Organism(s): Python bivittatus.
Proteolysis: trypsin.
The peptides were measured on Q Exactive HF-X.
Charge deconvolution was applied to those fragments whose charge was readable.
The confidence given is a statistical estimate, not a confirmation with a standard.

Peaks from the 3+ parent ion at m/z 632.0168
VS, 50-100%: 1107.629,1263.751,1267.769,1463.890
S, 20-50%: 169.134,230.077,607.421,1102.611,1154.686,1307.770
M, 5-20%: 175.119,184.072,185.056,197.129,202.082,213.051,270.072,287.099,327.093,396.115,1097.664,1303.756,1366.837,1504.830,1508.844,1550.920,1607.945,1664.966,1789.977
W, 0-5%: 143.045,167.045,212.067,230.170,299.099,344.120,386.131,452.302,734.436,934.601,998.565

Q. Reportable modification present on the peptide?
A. Yes, record a TMTpro tag on K14.

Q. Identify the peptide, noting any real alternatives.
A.
  NDGGSPVIGYLVDK[+304.2071]R 99%

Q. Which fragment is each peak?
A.
- 1463.890: y10+
- 1267.769: y8+
- 1154.686: y7+
- 607.421: y2+
- 230.077: b2+
- 169.134: internal PV-CO
- 1366.837: y9+
- 1664.966: y13+
- 175.119: y1+
- 202.082: a2+
- 197.129: internal PV
- 1550.920: y11+
- 1097.664: y6+
- 1607.945: y12+
- 213.051: b2-NH3+
- 287.099: b3+
- 327.093: b4-NH3+
- 270.072: b3-NH3+
- 212.067: b2-H2O+
- 344.120: b4+
- 934.601: y5+

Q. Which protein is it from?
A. Titin (TTN, A0A9F5I8Y1), residues 14616 to 14630.

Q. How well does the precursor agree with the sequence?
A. That is an error of +0.3 ppm, since the calculated m/z is 632.0166.

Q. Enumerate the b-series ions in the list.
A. b2, b3 and b4.